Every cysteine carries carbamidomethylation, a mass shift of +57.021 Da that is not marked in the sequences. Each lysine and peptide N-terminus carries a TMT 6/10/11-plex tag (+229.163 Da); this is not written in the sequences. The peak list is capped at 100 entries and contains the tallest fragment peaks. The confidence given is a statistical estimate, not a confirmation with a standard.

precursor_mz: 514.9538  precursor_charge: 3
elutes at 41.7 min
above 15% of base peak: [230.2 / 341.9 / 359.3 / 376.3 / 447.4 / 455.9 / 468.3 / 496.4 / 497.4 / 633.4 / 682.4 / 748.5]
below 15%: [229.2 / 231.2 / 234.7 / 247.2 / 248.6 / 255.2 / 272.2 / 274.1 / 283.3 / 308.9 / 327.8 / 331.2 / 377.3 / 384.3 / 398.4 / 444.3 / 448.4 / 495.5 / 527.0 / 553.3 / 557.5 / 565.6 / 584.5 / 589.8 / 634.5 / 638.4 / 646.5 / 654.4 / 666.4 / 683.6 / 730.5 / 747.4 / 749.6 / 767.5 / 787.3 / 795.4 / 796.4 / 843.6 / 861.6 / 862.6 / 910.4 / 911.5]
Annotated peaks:
b2++	248.6
a1+	331.2
b3++	341.9
b1+	359.3
y1+	376.3
y1+ 13C	377.3
b4++	398.4
y2+	447.4
y2+ 13C	448.4
b5++	455.9
a2+	468.3
b2+	496.4
b2+ 13C	497.4
y3+	633.4
y3+ 13C	634.5
a3+	654.4
b3+	682.4
b3+ 13C	683.6
y4-H2O+	730.5
y4+	748.5
y4+ 13C	749.6
b4+	795.4
b4+ 13C	796.4
y5+	861.6
y5+ 13C	862.6
b5+	910.4
b5+ 13C	911.5
Candidates:
1. EHWLDWAK, probability 0.99
Molecular formula: C68[13C]8H109N15[15N]2O17 | Calculated mass: 1541.8396 Da | Explained intensity: 83% | Neutral mass: 1541.840 Da | Residues the ladder does not order: none

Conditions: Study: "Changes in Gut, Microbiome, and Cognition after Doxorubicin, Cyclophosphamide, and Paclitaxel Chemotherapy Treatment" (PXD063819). Species of origin: Mus musculus. The proteins had been digested by trypsin. Instrument: Orbitrap Eclipse. The fragment scans are low resolution (about ±0.5 m/z).